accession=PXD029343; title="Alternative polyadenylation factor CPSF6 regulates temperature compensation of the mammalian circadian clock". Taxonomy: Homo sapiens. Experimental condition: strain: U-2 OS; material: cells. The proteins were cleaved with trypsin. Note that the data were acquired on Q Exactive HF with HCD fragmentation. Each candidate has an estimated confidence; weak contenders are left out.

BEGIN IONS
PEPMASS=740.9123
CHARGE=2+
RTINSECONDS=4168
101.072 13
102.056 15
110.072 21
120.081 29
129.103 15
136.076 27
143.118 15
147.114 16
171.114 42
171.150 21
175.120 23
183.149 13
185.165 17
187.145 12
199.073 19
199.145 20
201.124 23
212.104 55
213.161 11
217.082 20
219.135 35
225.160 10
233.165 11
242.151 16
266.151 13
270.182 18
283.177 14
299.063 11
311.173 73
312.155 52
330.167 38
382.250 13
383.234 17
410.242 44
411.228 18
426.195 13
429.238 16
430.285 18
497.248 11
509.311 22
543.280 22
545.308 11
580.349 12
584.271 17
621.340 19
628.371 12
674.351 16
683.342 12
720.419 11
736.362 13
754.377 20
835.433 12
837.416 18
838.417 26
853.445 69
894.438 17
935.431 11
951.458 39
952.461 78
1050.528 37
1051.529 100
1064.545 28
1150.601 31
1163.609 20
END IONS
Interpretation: VAVSADPNVPNVVVT, probability 0.99
Molecular formula: C65H109N17O22
Share of listed intensity explained: 33%
Species: Homo sapiens
Observed mass: 1479.810 Da
Residues the ladder does not order: V1-A2, S4-D6, P7-N8, P10-N11, V14-T15
Marked peaks: 219.14 [y2], 628.37 [y6], 171.11 [b2], 270.18 [b3], 543.28 [b6], 754.38 [b8], 853.45 [b9], 1064.55 [b11], 1163.61 [b12], 102.06 [y1-H2O], 201.12 [y2-H2O], 410.24 [b5-H2O], 736.36 [b8-H2O], 835.43 [b9-H2O], 143.12 [a2], 311.17 [PNV internal], 509.31 [PNVVV internal], 621.34 [PNVPNV internal]